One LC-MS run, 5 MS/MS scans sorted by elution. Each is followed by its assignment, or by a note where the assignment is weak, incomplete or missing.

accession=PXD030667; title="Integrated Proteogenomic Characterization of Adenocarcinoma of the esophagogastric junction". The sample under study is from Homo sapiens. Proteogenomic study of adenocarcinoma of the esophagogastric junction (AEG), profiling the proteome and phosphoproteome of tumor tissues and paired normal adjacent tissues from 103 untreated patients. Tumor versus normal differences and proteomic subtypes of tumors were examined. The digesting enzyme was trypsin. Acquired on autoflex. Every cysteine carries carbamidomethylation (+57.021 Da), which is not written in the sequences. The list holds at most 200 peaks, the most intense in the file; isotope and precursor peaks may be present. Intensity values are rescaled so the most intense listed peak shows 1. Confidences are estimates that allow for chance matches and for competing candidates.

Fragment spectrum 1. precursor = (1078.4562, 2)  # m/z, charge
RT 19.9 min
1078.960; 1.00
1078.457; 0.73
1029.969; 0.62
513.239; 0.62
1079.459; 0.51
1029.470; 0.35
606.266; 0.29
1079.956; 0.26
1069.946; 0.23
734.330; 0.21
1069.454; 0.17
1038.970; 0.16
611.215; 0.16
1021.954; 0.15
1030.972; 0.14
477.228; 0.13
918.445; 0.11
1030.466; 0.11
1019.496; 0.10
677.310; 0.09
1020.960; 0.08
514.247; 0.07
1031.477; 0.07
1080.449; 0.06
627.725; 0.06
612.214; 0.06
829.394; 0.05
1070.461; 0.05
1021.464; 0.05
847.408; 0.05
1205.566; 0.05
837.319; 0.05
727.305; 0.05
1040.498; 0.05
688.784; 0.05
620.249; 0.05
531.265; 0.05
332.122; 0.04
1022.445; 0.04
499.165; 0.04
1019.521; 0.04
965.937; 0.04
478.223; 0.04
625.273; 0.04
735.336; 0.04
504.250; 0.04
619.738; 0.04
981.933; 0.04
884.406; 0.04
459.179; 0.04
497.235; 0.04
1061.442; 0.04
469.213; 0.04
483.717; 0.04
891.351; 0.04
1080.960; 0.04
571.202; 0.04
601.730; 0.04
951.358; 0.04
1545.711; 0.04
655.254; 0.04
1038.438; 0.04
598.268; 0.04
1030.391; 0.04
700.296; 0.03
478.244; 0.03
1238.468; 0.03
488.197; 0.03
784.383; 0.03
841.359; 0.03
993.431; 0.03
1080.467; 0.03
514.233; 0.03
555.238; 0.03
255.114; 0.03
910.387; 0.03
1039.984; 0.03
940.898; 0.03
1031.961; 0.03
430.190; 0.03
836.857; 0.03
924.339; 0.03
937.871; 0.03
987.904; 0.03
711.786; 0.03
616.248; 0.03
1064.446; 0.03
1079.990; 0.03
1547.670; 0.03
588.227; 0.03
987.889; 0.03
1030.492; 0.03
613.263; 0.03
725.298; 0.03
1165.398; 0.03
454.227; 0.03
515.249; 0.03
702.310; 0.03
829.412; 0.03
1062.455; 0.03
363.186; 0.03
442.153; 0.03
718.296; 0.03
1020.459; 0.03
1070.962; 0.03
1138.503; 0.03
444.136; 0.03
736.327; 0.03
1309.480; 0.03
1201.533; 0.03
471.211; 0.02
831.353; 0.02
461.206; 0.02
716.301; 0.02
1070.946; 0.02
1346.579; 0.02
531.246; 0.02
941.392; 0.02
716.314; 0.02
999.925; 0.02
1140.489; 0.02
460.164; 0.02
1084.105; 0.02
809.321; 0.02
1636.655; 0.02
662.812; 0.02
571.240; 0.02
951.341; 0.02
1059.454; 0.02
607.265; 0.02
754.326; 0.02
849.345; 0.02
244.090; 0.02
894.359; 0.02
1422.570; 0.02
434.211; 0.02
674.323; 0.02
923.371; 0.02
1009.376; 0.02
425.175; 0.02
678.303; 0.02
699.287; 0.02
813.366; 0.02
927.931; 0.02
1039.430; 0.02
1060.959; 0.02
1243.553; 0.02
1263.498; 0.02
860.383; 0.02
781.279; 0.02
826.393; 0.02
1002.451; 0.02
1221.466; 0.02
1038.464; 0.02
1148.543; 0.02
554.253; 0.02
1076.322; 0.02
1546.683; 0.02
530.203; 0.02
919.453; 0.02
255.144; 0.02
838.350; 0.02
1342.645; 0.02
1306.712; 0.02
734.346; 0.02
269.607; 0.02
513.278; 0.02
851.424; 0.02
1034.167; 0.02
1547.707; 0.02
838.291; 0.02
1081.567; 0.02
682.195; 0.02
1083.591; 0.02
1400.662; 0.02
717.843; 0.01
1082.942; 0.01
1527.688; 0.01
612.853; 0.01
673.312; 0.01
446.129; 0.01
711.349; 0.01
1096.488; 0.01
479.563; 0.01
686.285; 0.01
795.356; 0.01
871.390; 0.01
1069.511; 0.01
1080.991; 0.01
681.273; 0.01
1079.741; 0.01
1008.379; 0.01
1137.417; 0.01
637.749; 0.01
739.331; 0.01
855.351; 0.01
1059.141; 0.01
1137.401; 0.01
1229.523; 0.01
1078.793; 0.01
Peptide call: TGRDT[+79.9663]PENGETAIGAENSEK
P(correct): 85%
Next best: T[+79.9663]GRDTPENGETAIGAENSEK [15%]
The peaks do not settle the modification site.
Peak assignments for the first candidate:
internal-EN	244.09
y3	363.19
internal-ENSE	460.16
y4	477.23
b5-H3PO4	513.24
y5	606.27
y5 M+1	607.27
b5	611.22
b5 M+1	612.21
b11++	619.74
b12++	655.25
b13-H3PO4++	662.81
y6	677.31
b13++	711.79
y7-H2O	716.31
y7	734.33
y7 M+1	735.34
b7-H3PO4	739.33
a7	809.32
y8-H2O	829.41
b16-H2O++	831.35
b7	837.32
y8	847.41
y16-NH3++	855.35
b9-H3PO4	910.39
y9	918.45
y9 M+1	919.45
b18++	940.90
b18++ M+1	941.39
b8	951.36
y10-NH3	1002.45
b9	1008.38
y10	1019.50
precursor-H3PO4++	1029.47
precursor-H3PO4++ M+1	1029.97
precursor-H3PO4++ M+2	1030.47
precursor-H3PO4++ M+3	1030.97
precursor-H2O++	1069.45
precursor-H2O++ M+1	1069.95
precursor++	1078.46
precursor++ M+1	1078.96
precursor++ M+2	1079.46
precursor++ M+3	1079.96
b10	1137.42
b11-H3PO4	1140.49
y11	1148.54
y12	1205.57
b11	1238.47
b12	1309.48
b13	1422.57
y15-H2O	1527.69
y15	1545.71

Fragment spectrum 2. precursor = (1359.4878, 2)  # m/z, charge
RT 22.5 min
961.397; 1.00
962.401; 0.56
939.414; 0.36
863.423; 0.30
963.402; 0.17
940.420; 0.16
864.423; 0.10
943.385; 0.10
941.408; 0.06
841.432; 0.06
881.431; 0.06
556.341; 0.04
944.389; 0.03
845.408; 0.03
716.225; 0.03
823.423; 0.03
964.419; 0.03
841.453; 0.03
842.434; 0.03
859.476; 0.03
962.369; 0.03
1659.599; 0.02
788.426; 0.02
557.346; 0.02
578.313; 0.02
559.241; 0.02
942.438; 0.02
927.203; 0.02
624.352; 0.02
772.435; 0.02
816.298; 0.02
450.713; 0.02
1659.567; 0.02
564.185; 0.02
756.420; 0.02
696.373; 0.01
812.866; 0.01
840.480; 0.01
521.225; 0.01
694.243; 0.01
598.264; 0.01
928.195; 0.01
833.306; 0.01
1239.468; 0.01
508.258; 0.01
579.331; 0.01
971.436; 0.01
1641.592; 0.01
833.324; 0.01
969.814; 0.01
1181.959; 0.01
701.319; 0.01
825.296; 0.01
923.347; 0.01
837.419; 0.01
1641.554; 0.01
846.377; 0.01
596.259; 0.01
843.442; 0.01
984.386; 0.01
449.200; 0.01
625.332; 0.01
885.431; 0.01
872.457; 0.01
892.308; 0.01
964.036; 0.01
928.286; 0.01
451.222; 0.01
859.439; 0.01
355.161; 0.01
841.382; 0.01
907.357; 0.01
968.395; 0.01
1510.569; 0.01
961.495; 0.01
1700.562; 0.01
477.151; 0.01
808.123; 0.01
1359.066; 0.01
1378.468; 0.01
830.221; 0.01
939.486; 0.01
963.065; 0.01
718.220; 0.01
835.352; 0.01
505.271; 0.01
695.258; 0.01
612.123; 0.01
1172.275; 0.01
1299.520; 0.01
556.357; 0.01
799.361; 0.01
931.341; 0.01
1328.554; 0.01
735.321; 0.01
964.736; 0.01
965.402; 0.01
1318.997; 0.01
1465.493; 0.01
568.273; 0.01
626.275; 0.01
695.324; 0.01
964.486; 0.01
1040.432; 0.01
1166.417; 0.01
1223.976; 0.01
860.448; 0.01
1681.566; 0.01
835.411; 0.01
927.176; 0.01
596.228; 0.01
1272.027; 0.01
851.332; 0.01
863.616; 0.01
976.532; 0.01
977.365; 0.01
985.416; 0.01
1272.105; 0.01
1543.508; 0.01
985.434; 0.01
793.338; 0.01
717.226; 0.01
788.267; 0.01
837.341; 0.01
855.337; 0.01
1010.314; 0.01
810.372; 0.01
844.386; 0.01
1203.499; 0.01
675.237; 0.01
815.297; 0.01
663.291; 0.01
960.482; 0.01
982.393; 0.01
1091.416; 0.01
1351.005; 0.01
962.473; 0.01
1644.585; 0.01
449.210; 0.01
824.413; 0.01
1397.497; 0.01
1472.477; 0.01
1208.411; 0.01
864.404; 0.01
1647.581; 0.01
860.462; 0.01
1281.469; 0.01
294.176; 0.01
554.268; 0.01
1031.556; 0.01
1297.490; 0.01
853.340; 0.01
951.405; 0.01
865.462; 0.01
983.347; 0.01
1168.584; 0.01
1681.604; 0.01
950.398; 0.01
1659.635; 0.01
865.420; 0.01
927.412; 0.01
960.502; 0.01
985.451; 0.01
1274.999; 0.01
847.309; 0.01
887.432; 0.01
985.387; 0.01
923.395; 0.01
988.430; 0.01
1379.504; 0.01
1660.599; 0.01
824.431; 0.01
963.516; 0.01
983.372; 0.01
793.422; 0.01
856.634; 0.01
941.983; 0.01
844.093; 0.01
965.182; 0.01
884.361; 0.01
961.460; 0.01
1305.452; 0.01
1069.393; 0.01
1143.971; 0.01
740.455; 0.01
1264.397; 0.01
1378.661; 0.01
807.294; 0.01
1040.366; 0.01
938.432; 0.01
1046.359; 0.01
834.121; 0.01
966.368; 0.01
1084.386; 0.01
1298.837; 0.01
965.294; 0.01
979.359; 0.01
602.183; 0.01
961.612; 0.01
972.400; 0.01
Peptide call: no reliable match

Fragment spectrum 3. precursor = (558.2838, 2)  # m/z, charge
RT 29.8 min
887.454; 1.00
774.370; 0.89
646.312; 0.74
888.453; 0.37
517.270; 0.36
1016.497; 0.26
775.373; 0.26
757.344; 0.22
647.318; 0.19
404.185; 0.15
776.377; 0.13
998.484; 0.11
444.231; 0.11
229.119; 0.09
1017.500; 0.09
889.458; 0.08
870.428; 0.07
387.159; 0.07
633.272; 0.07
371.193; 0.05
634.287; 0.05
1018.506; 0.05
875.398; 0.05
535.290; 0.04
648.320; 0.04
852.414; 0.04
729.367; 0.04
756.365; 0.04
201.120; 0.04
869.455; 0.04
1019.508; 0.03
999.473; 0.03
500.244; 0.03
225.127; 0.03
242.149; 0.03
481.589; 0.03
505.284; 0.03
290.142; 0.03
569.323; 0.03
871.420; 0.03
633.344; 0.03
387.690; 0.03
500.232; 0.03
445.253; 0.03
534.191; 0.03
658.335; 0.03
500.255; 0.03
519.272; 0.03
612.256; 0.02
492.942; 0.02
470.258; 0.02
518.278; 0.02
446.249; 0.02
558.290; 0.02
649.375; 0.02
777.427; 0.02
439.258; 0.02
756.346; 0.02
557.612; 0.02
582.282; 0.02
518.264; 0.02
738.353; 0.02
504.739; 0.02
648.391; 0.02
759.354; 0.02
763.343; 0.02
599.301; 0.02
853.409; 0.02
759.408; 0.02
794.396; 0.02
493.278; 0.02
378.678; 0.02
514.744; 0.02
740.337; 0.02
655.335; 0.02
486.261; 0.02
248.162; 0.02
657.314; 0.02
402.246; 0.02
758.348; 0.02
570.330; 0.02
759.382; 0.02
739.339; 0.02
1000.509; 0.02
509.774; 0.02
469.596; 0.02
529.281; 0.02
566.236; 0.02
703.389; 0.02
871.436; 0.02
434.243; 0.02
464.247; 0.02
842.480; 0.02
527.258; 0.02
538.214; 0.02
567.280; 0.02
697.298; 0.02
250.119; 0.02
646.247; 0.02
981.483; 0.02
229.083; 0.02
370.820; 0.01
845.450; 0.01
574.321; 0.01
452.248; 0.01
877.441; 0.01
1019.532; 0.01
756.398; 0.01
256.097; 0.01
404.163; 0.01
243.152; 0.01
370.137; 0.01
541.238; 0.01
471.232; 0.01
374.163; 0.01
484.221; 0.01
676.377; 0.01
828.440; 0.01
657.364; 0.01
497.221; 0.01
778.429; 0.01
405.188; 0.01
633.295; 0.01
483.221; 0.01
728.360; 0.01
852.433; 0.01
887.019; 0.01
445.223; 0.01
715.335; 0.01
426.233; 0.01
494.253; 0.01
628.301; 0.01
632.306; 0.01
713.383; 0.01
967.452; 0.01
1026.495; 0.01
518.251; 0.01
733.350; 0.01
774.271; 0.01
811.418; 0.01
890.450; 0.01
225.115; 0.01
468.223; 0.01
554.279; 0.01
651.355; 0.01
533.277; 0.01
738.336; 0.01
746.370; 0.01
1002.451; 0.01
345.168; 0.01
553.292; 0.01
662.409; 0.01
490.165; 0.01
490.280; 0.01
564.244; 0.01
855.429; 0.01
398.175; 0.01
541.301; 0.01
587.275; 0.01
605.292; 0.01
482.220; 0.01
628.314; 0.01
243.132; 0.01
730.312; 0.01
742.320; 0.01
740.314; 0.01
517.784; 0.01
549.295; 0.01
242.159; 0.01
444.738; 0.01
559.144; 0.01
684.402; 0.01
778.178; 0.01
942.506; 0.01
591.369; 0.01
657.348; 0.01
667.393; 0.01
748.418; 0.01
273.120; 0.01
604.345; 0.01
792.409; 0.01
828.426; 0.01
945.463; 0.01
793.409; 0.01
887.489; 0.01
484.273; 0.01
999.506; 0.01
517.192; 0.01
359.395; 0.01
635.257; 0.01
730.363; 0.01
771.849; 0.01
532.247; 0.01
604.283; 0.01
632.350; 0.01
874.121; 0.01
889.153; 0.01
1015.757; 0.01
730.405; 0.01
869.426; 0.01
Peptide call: VELQELNDR
P(correct): 95%
Peak assignments:
a2	201.12
b2	229.12
internal-LQ	242.15
internal-EL	243.13
y2-NH3	273.12
y2	290.14
internal-ELQ	371.19
y3-NH3	387.16
y6++	387.69
y3	404.19
y3 M+1	405.19
y7++	444.23
b4-H2O	452.25
b4	470.26
internal-LQEL	484.27
internal-ELQE	500.23
y4-NH3	500.24
y4	517.27
b5	599.30
y5-H2O	628.30
y5	646.31
y5 M+1	647.32
y5 M+2	648.32
y6-H2O	756.37
y6-NH3	757.34
y6-NH3 M+1	758.35
y6	774.37
y6 M+1	775.37
y6 M+2	776.38
y7-NH3	870.43
y7-NH3 M+1	871.44
y7	887.45
y7 M+1	888.45
y7 M+2	889.46
y8-H2O	998.48
y8-NH3	999.47
y8	1016.50
y8 M+1	1017.50
y8 M+2	1018.51
y8 M+3	1019.51

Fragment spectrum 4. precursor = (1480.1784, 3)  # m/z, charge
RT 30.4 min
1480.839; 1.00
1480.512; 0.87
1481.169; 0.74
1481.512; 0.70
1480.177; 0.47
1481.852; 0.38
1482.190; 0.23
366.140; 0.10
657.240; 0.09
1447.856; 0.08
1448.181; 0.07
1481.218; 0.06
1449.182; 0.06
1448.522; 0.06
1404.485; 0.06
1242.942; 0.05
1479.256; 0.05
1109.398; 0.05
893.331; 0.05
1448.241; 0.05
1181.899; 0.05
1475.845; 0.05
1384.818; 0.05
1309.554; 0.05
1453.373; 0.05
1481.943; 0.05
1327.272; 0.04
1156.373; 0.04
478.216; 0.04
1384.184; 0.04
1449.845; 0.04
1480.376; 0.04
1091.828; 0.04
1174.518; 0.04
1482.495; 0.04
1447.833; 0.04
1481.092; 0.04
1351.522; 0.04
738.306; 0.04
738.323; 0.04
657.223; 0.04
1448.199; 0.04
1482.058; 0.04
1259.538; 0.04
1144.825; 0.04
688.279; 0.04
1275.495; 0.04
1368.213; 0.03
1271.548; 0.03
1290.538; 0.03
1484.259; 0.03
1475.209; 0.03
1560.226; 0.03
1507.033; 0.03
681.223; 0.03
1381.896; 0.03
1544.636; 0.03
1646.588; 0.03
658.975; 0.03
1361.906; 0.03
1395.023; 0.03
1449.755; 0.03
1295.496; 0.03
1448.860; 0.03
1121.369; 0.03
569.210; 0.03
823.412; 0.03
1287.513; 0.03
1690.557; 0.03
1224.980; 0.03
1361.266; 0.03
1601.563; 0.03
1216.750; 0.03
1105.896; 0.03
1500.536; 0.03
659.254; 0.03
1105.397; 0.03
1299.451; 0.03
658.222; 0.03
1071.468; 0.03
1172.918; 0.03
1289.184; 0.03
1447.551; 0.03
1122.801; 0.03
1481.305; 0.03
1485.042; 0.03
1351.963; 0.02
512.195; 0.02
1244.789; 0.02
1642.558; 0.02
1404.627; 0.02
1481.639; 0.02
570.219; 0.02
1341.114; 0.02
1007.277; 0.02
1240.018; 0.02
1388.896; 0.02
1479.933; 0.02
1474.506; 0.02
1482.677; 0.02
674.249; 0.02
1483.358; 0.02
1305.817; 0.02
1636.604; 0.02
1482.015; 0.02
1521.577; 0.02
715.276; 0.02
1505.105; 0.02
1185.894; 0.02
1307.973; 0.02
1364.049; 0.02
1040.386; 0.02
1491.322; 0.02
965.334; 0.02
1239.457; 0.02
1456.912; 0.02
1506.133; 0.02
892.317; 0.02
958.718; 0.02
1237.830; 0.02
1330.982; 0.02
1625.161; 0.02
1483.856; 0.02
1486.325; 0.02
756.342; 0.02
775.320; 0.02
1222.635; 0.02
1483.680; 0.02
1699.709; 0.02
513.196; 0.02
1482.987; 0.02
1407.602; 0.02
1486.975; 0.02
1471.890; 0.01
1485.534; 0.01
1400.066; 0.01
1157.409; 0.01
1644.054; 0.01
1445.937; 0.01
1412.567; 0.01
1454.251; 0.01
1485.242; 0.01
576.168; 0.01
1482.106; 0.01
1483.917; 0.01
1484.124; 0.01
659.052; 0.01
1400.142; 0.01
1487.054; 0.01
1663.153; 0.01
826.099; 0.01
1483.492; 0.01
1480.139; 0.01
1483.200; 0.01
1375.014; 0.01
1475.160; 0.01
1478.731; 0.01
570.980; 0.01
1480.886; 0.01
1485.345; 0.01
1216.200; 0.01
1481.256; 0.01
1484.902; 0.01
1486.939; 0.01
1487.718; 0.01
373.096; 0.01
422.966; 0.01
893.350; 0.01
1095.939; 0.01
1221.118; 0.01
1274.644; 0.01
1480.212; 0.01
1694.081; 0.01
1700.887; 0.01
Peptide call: KDDSQS[+79.9663]LADDS[+79.9663]GKEEEDAECIDDDEEDEEDEEEDSEK
P(correct): 50%
Next best: KDDS[+79.9663]QSLADDS[+79.9663]GKEEEDAECIDDDEEDEEDEEEDSEK [35%]
The peaks do not settle the modification site.
Peak assignments for the first candidate:
y4	478.22
b9-NH3++	512.20
b10-H2O++	569.21
b12-H2O++	681.22
b7-H3PO4	756.34
b9	1040.39
b19++	1105.40
b19++ M+1	1105.90
y9	1109.40
b22++	1299.45
b23-H3PO4++	1307.97
precursor-NH3+++	1474.51
precursor+++	1480.18
precursor+++ M+1	1480.51
precursor+++ M+2	1480.84
precursor+++ M+3	1481.17
y12	1482.50
b14	1636.60
y27++	1642.56

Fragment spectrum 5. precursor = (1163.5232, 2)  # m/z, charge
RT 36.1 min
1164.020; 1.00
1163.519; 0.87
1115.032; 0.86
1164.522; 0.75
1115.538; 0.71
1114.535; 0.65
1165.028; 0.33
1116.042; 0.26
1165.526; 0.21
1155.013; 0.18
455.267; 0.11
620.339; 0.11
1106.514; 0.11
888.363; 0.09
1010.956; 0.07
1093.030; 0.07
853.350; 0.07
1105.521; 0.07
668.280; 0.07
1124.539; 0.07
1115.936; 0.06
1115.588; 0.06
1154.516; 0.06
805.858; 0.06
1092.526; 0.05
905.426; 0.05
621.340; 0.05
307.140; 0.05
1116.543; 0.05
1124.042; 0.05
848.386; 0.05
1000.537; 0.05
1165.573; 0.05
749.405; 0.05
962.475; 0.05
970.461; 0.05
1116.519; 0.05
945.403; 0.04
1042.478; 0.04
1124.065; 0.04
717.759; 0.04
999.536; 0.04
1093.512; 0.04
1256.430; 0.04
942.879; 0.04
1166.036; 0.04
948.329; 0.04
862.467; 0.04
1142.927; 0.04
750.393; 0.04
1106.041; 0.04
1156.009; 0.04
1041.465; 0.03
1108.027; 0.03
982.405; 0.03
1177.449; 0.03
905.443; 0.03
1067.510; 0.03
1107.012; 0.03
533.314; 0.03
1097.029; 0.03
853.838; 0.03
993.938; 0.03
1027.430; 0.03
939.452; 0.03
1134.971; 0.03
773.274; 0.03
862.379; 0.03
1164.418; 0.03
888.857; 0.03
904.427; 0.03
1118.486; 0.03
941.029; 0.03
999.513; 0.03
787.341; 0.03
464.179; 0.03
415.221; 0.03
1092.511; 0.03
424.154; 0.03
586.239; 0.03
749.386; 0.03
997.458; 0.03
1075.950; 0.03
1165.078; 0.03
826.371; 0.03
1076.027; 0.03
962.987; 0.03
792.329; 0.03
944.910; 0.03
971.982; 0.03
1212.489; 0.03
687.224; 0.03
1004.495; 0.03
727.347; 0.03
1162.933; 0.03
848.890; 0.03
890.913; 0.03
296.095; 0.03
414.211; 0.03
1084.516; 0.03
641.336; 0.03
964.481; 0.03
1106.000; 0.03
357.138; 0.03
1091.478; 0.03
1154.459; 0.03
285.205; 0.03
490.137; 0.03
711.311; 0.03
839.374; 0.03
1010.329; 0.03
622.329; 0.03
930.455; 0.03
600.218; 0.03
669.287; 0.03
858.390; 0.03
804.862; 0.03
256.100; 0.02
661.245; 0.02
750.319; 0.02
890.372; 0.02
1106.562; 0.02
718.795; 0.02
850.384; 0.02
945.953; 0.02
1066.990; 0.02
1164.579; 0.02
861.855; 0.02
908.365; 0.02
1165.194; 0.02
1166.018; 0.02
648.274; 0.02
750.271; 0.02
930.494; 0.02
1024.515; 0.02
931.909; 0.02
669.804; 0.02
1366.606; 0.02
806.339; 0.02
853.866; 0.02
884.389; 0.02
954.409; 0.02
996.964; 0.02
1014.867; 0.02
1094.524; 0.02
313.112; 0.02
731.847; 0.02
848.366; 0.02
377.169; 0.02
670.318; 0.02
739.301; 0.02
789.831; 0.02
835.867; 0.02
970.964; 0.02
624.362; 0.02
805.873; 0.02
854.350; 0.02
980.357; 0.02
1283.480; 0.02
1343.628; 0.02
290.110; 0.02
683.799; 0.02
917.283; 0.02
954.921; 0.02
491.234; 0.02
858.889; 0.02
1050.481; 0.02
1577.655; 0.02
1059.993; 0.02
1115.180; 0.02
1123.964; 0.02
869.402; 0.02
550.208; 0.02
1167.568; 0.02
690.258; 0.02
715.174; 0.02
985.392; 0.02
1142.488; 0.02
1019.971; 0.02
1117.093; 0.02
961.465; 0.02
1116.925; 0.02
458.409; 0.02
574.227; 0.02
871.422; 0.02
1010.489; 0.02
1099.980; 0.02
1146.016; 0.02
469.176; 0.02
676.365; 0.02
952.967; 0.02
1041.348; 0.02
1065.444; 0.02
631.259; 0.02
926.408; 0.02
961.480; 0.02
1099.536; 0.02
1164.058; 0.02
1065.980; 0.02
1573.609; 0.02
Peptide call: RKTS[+79.9663]DANETEDHLESLICK
P(correct): 80%
Next best: RKT[+79.9663]SDANETEDHLESLICK [20%]
The peaks do not settle the modification site.
Peak assignments for the first candidate:
b2	285.21
y2	307.14
b4-H3PO4	455.27
y4	533.31
y5	620.34
y5 M+1	621.34
b6-H3PO4	641.34
b5	668.28
b5 M+1	669.29
b12-H3PO4++	683.80
b6	739.30
y6	749.39
b14-H3PO4++	804.86
b15-H3PO4++	848.39
b15-H3PO4++ M+1	848.89
b7	853.35
b14++	853.84
b7 M+1	854.35
y7	862.47
b15-H2O++	888.36
b16-H2O++	944.91
b16-NH3++	945.40
a8	954.41
b17-H3PO4++	961.47
b8	982.41
y8	999.54
y8 M+1	1000.54
b18-H3PO4++	1041.47
b9-H2O	1065.44
y9	1114.54
y9 M+1	1115.54
precursor-H2O++	1154.52
precursor-NH3++	1155.01
precursor++	1163.52
precursor++ M+1	1164.02
precursor++ M+2	1164.52
precursor++ M+3	1165.03
b10	1212.49
b12-H3PO4	1366.61
b13	1577.66